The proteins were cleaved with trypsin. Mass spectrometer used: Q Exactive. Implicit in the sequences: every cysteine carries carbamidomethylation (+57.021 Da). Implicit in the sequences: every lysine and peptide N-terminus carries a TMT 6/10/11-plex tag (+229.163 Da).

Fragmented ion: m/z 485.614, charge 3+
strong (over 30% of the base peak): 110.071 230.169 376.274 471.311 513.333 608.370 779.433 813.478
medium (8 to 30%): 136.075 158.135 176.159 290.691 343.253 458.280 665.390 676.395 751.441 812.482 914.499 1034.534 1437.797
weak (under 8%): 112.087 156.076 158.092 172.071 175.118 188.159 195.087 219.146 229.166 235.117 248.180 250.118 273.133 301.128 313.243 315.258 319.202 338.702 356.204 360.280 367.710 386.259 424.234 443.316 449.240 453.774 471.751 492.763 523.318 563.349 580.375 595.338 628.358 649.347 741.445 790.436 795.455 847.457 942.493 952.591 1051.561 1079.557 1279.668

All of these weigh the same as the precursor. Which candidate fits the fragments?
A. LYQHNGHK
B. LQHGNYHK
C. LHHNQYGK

Answer: B

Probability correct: 0.99
Peaks accounted for:
mz,ion
110.071,imm(H)
136.075,imm(Y)
172.071,int(GN)
195.087,int(HG)
230.169,cleaved tag
273.133,int(YH-CO)
301.128,int(YH)
315.258,a1
338.702,y3++
343.253,b1
376.274,y1
424.234,y5++
443.316,a2
471.311,b2
471.751,b6++
492.763,y6++
513.333,y2
580.375,a3
608.370,b3
665.390,b4
676.395,y3
751.441,a5
779.433,b5
790.436,y4
847.457,y5
914.499,a6
942.493,b6
1051.561,a7
1079.557,b7